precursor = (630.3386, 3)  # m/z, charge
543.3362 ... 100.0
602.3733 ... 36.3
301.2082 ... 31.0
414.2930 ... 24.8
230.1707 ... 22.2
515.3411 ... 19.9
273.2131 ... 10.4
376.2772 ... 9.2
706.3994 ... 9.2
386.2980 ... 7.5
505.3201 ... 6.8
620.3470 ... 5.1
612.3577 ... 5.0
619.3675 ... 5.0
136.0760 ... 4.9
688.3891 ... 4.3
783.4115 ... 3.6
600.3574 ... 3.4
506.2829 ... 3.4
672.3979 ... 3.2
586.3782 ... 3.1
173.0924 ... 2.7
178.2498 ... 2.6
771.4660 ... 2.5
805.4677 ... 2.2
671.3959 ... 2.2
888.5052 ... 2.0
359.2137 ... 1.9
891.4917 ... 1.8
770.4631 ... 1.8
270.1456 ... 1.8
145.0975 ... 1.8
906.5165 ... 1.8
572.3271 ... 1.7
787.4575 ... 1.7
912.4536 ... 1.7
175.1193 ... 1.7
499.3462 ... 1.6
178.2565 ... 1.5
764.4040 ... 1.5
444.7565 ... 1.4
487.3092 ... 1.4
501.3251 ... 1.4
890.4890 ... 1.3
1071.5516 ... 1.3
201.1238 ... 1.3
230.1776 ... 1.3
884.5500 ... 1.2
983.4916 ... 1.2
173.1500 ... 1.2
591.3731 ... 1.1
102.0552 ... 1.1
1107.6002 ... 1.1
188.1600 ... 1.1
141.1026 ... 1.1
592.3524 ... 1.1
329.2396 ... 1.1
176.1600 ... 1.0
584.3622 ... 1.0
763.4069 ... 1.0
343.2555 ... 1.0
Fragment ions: 376.2772 = y1 +K(tmt), 505.3201 = y2 +E, 620.3470 = y3 +D, 783.4115 = y4 +Y, 912.4536 = y5 +E, 983.4916 = y6 +A, 359.2137 = b1 +(tmt)-E, 506.2829 = b2 +F, 619.3675 = b3 +L, 706.3994 = b4 +S, 805.4677 = b5 +V, 906.5165 = b6 +T, 487.3092 = y2-H2O, 688.3891 = b4-H2O, 787.4575 = b5-H2O, 888.5052 = b6-H2O, 591.3731 = a3, 102.0552 = imm. E, 136.0760 = imm. Y, 230.1707 = tag ion
Call: (tmt)-EFLSVTAEYDEK(tmt) - near certain
Modified residues: a TMT 6/10/11-plex tag on the N-terminus and a TMT 6/10/11-plex tag on K12 | Error: +3.6 ppm | Protein: ATP-dependent DNA helicase (Dhaf_1514, B8FP41) | Residues: 511-522 | Observed mass: 1887.994 Da | Order taken from the database: none
Likely co-fragmented peptide: (tmt)-NEVVVILPAESEK(tmt)/3 at m/z 629.04, with 572.3271 = b3, 592.3524 = y3, 671.3959 = b4, 770.4631 = b5

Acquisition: Sample from Desulfitobacterium hafniense DCB-2. Experimental condition: strain: DCB-2; material: cells; extract: OFF-Gel peptide fraction; fraction: 01. Proteolysis was carried out with trypsin. The instrument in this experiment was Orbitrap Fusion Lumos; ions were fragmented by HCD.